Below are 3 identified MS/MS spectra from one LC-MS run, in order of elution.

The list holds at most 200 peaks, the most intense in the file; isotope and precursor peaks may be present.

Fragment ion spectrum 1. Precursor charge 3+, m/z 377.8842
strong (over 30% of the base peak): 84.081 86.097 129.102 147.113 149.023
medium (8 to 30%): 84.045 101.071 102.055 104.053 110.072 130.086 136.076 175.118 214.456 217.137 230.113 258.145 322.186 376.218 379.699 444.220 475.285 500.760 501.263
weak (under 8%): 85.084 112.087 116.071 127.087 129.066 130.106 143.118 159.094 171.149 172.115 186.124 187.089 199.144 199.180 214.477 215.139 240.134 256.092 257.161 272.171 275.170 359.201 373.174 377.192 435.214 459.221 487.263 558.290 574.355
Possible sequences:
1. GKDSAVVVTQK | secure, 99%
Protein match: Proteasome subunit alpha type (DPMN_093928, A0A9D4R1C7)
Labelled peaks: 84.05 is immonium Q-NH3 | 84.08 is immonium K-NH3 | 85.08 is immonium K-NH3 13C | 101.07 is immonium Q | 129.10 is y1-H2O | 130.09 is y1-NH3 | 130.11 is y1-H2O 13C | 147.11 is y1 | 186.12 is b2 | 230.11 is b5^2 | 257.16 is y2-H2O | 258.15 is y2-NH3 | 275.17 is y2 | 373.17 is internal DSAV | 376.22 is y3 | 459.22 is b5 | 475.29 is y4 | 558.29 is b6 | 574.36 is y5

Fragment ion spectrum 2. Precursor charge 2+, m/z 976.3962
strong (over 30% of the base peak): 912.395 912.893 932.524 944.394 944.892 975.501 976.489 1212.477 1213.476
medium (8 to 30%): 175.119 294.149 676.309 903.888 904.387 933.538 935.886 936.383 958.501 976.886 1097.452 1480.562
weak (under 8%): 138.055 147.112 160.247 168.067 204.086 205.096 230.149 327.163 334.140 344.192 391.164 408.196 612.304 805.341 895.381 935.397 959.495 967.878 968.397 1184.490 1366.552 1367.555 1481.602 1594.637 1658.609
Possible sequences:
1. FGEDAERYEDM(+15.99)ANNM(+15.99)K | secure, 99%
Protein match: 14-3-3 domain-containing protein (DPMN_086258, A0A9D3YH81)
Labelled peaks: 147.11 is y1 | 205.10 is b2 | 230.15 is y2-CH4SO | 294.15 is y2 | 334.14 is b3 | 344.19 is y3-CH4SO | 391.16 is y3-NH3 | 408.20 is y3 | 676.31 is y6-CH4SO | 805.34 is b7 | 944.39 is precursor-CH4SO^2 | 944.89 is precursor-CH4SO^2 13C | 967.88 is precursor-NH3^2 | 968.40 is b8 | 1097.45 is b9 | 1184.49 is a10 | 1212.48 is b10 | 1213.48 is b10 13C | 1366.55 is b12-CH4SO | 1367.56 is b12-CH4SO 13C | 1594.64 is b14-CH4SO | 1658.61 is b14

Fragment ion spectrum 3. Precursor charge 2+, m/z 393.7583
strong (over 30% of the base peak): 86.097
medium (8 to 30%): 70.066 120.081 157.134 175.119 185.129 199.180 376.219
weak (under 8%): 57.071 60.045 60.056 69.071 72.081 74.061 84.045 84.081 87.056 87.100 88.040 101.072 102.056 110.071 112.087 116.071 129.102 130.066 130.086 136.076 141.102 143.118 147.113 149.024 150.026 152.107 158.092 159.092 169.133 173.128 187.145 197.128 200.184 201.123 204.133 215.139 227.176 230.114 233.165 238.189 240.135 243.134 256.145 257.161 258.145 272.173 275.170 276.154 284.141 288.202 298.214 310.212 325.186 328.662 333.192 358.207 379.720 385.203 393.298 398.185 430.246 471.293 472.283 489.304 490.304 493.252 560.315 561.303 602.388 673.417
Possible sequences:
1. LAILTQK | secure, 99%
Protein match: Large neutral amino acids transporter small subunit 2 (DPMN_169960, A0A9D4DWG9)
Labelled peaks: 74.06 is immonium T | 84.05 is immonium Q-NH3 | 84.08 is immonium K-NH3 | 86.10 is immonium L/I | 87.10 is immonium L/I 13C | 101.07 is immonium Q | 129.10 is y1-H2O | 130.09 is y1-NH3 | 147.11 is y1 | 157.13 is a2 | 185.13 is b2 | 187.15 is internal LT-CO | 197.13 is internal LT-H2O | 199.18 is internal IL-CO | 200.18 is internal IL-CO 13C | 215.14 is internal LT | 227.18 is internal IL | 230.11 is internal TQ | 257.16 is y2-H2O | 258.15 is y2-NH3 | 275.17 is y2 | 298.21 is b3 | 358.21 is y3-H2O | 376.22 is y3 | 471.29 is y4-H2O | 489.30 is y4 | 490.30 is y4 13C | 602.39 is y5 | 673.42 is y6

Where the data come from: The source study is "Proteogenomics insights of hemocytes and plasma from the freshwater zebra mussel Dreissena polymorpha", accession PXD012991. Species sampled: Dreissena polymorpha. The digesting enzyme was trypsin. MS/MS acquired on Q Exactive.